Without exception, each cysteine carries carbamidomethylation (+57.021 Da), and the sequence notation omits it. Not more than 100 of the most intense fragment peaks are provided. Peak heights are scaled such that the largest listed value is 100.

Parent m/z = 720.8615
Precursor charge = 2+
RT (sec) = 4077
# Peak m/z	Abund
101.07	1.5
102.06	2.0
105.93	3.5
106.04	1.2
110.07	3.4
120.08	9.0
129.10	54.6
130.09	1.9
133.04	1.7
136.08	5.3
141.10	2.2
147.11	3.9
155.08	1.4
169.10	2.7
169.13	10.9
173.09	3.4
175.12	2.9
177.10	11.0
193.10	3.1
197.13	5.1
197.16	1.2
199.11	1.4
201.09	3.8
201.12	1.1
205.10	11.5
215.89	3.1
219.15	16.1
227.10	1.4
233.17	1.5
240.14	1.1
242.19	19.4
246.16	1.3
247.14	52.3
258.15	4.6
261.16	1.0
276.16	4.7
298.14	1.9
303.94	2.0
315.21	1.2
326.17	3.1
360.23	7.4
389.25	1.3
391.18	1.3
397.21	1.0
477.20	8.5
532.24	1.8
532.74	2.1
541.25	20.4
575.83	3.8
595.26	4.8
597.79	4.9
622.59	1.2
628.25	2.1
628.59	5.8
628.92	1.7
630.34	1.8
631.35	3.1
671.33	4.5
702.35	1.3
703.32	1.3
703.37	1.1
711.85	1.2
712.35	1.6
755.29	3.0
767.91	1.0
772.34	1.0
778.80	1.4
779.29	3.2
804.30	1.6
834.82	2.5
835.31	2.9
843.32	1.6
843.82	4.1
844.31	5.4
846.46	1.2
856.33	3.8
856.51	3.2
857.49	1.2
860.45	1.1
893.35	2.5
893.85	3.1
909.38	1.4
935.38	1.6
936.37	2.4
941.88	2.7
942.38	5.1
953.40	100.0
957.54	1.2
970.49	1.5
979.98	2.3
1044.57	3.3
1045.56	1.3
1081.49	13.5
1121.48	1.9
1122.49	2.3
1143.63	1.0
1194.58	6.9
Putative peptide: VFIKPTCPYCR (99%)
Mods: only the fixed ones
Molecular formula: C65H101N17O16S2
Error: +2.1 ppm
Share of listed intensity explained: 55%
Backbone bonds with an ion: 7 of 10
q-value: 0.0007
Order not fixed by the main ion series: P5-T6, P8-C10
Assignments: {"immonium F": 120.08, "immonium C(cam)": 133.04, "immonium Y": 136.08, "y1": 175.12, "int PT": 199.11, "a2": 219.15, "int FI-CO": 233.17, "int IK": 242.19, "b2": 247.14, "int FI": 261.16, "b3": 360.23, "int FIK": 389.25, "y7(2+)": 477.20, "y8-H2O(2+)": 532.24, "y8-H2O(2+) iso1": 532.74, "y8(2+)": 541.25, "y4": 595.26, "y9(2+)": 597.79, "y10(2+)": 671.33, "precursor-H2O(2+)": 711.85, "precursor-NH3(2+)": 712.35, "y5": 755.29, "int PTCPYC": 779.29, "y7-H2O": 935.38, "y7-NH3": 936.37, "y7": 953.40, "y8": 1081.49, "y9": 1194.58}

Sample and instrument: Sample: Mus musculus. The sample: genotype: wild type; health: healthy. Protein digestion was performed with trypsin. Spectra were acquired by HCD fragmentation; the instrument was Q Exactive HF-X.